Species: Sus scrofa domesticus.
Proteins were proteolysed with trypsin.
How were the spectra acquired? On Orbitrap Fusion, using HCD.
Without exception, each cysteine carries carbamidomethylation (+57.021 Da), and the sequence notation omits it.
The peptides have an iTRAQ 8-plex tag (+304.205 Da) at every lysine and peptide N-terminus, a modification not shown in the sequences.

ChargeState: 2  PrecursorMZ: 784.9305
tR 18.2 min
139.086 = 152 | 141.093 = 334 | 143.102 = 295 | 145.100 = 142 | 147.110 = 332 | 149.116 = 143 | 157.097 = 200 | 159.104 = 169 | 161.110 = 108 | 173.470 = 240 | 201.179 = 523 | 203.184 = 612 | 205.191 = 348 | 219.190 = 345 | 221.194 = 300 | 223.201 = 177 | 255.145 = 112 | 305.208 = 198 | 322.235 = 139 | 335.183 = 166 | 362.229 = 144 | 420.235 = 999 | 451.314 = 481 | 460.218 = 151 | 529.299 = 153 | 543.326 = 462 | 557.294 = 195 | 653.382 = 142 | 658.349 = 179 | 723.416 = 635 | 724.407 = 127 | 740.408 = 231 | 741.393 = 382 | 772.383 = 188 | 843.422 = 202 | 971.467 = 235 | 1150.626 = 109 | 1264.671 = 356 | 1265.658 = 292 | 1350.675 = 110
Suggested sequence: DHTNAQFK
Match confidence: 0.99
Elemental formula: C55[13C]14H109N19[15N]2O20
Theoretical neutral mass: 1567.8568 Da
Mass error: -6.6 ppm
Share of listed intensity explained: 26%
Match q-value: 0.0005
Annotation:
451.314	y1+
420.235	b1+
557.294	b2+
658.349	b3+
772.383	b4+
843.422	b5+
971.467	b6+
529.299	a2+
305.208	cleaved tag